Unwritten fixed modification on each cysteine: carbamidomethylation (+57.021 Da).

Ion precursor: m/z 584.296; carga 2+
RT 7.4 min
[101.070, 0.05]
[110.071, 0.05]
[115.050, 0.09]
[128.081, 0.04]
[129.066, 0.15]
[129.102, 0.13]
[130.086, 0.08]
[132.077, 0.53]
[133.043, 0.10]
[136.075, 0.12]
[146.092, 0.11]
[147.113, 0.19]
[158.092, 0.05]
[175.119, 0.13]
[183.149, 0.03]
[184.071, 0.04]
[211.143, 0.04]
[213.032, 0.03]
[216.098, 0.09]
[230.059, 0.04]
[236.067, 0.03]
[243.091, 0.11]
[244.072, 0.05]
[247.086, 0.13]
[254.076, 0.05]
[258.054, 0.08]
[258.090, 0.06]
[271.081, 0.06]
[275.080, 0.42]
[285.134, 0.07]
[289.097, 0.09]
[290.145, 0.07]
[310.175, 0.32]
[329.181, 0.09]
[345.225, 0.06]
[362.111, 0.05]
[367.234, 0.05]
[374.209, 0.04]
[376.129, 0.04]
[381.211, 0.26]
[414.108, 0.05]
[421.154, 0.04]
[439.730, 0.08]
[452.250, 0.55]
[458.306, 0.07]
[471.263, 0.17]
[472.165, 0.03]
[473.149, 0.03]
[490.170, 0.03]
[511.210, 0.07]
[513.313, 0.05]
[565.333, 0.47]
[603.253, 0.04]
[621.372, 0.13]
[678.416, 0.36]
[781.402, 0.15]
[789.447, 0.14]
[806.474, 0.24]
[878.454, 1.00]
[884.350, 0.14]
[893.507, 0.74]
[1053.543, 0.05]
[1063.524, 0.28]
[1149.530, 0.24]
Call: NCSQLIAAYK
ID confidence: 99%
Calculated monoisotopic mass: 1166.5754 Da
Intensity explained: 51%
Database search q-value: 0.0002
Matched peaks: Q immonium 101.070 | y1-H2O 129.102 | y1-NH3 130.086 | C(cam) immonium 133.043 | Y immonium 136.075 | y1 147.113 | SQ internal 216.098 | a2 247.086 | b2-NH3 258.054 | b2 275.080 | y2 310.175 | SQL internal 329.181 | b3 362.111 | CSQ internal 376.129 | y3 381.211 | y4 452.250 | b4-H2O 472.165 | b4 490.170 | y5 565.333 | b5 603.253 | y6 678.416 | y7-NH3 789.447 | y7 806.474 | y8 893.507 | y9 1053.543

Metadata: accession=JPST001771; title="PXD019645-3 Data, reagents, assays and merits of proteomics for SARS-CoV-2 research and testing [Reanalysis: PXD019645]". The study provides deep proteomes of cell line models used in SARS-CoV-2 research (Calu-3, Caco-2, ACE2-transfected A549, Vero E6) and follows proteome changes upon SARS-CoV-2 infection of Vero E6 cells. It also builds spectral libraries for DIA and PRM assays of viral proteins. Sample conditions: material: cells. Enzyme used for proteolysis: trypsin. The measurements were made on Orbitrap Fusion Lumos.